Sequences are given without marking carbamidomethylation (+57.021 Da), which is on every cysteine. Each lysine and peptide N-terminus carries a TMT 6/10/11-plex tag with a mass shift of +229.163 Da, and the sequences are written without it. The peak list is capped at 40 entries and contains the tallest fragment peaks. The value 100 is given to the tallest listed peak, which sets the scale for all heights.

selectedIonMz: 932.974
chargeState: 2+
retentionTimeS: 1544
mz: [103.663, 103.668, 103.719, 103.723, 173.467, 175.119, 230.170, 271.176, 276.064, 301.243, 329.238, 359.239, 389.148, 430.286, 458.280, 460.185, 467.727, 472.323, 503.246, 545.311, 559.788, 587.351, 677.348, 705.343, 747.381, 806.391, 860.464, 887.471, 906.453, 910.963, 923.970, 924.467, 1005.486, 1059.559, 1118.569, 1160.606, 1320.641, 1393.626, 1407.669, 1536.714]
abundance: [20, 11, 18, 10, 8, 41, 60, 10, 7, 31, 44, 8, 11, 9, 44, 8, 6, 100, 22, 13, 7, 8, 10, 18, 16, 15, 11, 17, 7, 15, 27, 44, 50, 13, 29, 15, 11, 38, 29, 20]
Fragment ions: y1 175.119, whole tag 230.170, y2-NH3 271.176, internal CD 276.064, a1 301.243, b1 329.238, y3 359.239, internal ICD 389.148, a2 430.286, b2 458.280, internal AICD 460.185, y4 472.323, b3 545.311, y5 587.351, a4 677.348, b4 705.343, y6 747.381, b5 806.391, y7 860.464, p-H2O^2+ 923.970, p-NH3^2+ 924.467, b7 1005.486, y9 1059.559, b8 1118.569, y10 1160.606, y11 1320.641, b10 1393.626, y12 1407.669, y13 1536.714
Peptide call: VESCTQAICDLALR
Assignment confidence: firm
Close rivals: none in contention
Modified residues: only the fixed ones; Chemical formula: C74[13C]4H134N21[15N]O26S2; Intensity explained: 84%; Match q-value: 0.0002; Source protein: Proteasome alpha-type subunits domain-containing protein (CTHT_0029600, G0S8E5); Protein's organism: Chaetomium thermophilum; Measured neutral mass: 1863.933 Da; Residues whose order the peaks leave open: Q6-A7, A12-L13

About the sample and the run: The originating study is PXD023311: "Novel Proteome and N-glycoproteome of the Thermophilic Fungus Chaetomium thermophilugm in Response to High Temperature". Derived from Thermochaetoides thermophila. Sample details: strain: CGMCC 3.17990; material: mycelium; medium: CCM medium; time: 3 days growth; temperature: 30, 50 and 55 °C mixed in one TMT set; fraction: 3. The peptides come from proteins digested with trypsin. Fragmentation was carried out by HCD, with Q Exactive Plus as the instrument.